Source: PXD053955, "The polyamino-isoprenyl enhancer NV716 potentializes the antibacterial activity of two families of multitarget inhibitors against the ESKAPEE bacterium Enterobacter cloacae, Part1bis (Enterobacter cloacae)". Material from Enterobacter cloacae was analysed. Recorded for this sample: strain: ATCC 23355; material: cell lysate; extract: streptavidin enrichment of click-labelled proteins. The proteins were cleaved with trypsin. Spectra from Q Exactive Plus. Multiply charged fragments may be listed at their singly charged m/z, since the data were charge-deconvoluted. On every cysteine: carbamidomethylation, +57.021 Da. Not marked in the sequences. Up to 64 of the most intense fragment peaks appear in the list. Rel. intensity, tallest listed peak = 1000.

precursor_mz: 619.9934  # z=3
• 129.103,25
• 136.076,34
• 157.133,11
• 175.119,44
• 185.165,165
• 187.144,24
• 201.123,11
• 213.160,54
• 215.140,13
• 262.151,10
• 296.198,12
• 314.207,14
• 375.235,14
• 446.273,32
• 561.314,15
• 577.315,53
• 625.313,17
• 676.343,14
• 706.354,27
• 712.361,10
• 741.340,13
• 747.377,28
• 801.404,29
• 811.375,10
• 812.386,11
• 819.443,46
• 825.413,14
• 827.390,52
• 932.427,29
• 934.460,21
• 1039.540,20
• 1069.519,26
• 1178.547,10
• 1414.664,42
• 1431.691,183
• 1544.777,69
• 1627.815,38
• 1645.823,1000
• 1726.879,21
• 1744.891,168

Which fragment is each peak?
y1 = 175.119, a2 = 185.165, internal-TL-CO = 187.144, internal-VT = 201.123, b2 = 213.160, internal-TL = 215.140, y2 = 262.151, b3-H2O = 296.198, b3 = 314.207, y3 = 375.235, y4 = 446.273, y5 = 577.315, y6 = 706.354, y7 = 819.443, y8 = 934.460, b9 = 1039.540, y10 = 1178.547, y12-NH3 = 1414.664, y12 = 1431.691, y13 = 1544.777, y14-H2O = 1627.815, y14 = 1645.823, y15-H2O = 1726.879, y15 = 1744.891

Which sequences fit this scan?
IVTLPREDDLEMAISR [99%]

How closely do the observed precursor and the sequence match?
theoretical_mz=619.9961; error=-4.4 ppm.

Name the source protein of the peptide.
Glutamate-pyruvate aminotransferase AlaA (alaA, A0A7H8UFX8), residues 379 to 394 (other genes whose proteins hold it: 5).

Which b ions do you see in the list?
b2, b3 and b9.